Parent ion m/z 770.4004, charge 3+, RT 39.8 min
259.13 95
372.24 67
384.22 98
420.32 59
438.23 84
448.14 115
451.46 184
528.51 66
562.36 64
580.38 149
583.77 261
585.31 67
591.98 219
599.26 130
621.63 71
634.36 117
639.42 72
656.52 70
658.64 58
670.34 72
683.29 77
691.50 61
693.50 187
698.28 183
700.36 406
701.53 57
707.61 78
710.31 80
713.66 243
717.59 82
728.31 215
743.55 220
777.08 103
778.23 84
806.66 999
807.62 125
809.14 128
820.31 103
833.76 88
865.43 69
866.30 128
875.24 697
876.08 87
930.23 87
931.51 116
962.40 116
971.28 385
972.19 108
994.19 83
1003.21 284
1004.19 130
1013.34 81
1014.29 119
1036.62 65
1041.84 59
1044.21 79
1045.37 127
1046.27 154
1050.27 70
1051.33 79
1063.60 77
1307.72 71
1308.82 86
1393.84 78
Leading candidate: (+42.01)-M(+15.99)EELHGENEGK(+304.21)LEK(+304.21)
Match probability: 99%
Alternative assignments: -
Explained intensity: 46%
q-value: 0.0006
Marked peaks:
451.46 y1+ +K(+304.21)
580.38 y2+ +E
693.50 y3+ +L
591.98 y5++ +GK(+304.21)
656.52 y6++ +E
713.66 y7++ +N
806.66 y9++ +GE
875.24 y10++ +H
931.51 y11++ +L
621.63 y11+++
707.61 y13+++ +EE
448.14 b3+ +(+42.01)-M(+15.99)EE
698.28 b5+ +LH
809.14 b11++
865.43 b12++ +L
930.23 b13++ +E
562.36 y2-H2O+
420.32 a3+
670.34 a5+
583.77 b10-H2O++ or y10+++
866.30 y10-H2O++ or b7-H2O+

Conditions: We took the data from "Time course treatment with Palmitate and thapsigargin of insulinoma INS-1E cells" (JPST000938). The material is from Rattus rattus. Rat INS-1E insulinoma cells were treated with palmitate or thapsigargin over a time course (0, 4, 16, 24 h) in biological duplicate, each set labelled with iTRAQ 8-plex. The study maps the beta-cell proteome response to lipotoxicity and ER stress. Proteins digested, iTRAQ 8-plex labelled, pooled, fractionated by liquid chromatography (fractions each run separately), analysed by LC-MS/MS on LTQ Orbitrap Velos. Experimental condition: material: INS-1E insulinoma cells; strain: INS-1E. The protease used was trypsin. The mass spectrometer used was LTQ Orbitrap Velos, with CID as the fragmentation method. Fragment masses are of low resolution, good to about 0.5 m/z.